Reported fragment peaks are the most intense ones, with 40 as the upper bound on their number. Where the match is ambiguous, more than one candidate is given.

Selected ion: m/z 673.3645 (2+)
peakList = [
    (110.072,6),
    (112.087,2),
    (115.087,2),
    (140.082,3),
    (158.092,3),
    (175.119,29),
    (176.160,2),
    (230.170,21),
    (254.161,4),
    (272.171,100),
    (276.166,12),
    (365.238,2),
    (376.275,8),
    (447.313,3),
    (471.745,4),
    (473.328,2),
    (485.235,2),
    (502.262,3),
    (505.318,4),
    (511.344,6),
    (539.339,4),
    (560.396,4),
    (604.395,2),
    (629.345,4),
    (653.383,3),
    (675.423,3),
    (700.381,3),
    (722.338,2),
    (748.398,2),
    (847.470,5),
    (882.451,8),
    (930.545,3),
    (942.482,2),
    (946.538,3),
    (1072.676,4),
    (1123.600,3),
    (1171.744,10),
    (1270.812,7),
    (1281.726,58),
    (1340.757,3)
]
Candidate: [TMT6plex]-YMM[Oxidation]DALK[TMT6plex]
How sure: 55%
Other possibilities: [TMT6plex]-YM[Oxidation]MDALK[TMT6plex] (35%)
The doubt is over which residue is modified.
Measured neutral mass: 1344.714 Da
Ion assignments, taking the likeliest candidate:
y1	376.28
y3	560.40
y4	675.42
b4-CH4SO	722.34
a1	365.24
cleaved tag	230.17

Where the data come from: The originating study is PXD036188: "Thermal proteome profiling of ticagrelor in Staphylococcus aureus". Sample source (organism): Staphylococcus aureus. Conditions of this sample: tmt mix: ticagrelor doses and temperatures (2D thermal proteome profiling). The protease used was trypsin. Source instrument: Q Exactive.